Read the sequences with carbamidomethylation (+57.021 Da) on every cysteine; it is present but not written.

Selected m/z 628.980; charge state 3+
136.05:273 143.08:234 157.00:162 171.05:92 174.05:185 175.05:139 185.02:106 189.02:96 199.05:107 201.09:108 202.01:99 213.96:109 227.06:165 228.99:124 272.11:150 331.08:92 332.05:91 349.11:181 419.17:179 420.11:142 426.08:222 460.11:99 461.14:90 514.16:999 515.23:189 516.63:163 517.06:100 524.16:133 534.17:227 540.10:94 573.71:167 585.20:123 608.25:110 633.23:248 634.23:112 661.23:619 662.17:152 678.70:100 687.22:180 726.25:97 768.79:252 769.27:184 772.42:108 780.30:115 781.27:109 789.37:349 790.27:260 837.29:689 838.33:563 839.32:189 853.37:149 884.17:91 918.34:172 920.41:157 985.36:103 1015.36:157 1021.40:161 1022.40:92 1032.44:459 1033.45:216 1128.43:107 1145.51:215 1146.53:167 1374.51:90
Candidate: NSFYDLLNEKFPQNR
Assignment confidence: 0.99
Modifications: none; Intensity explained: 48%; Precursor neutral mass: 1883.918 Da; Residues the ladder does not order: N1-F3, D5-L6, P12-N14
Peak annotations: 136.05 imm. Y | 157.00 y1-H2O | 174.05 a2 | 175.05 y1 | 185.02 b2-NH3 | 331.08 b3-H2O or y5²⁺ | 349.11 b3 | 460.11 y7²⁺ | 514.16 y4 | 515.23 y4 13C | 516.63 y8²⁺ | 573.71 y9²⁺ | 661.23 y5 | 662.17 y5 13C | 687.22 y11²⁺ | 768.79 y12²⁺ | 789.37 y6 | 853.37 b7 | 918.34 y7 | 1015.36 y8-NH3 | 1032.44 y8 | 1033.45 y8 13C | 1145.51 y9 | 1146.53 y9 13C

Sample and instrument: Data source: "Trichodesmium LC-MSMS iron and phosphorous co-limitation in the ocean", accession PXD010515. Sampled organism(s): Trichodesmium erythraeum IMS101. Sample conditions: strain: IMS101. Digestion: trypsin. Data were collected on Orbitrap Fusion. Low-resolution MS/MS; allow 0.5 m/z on fragment masses.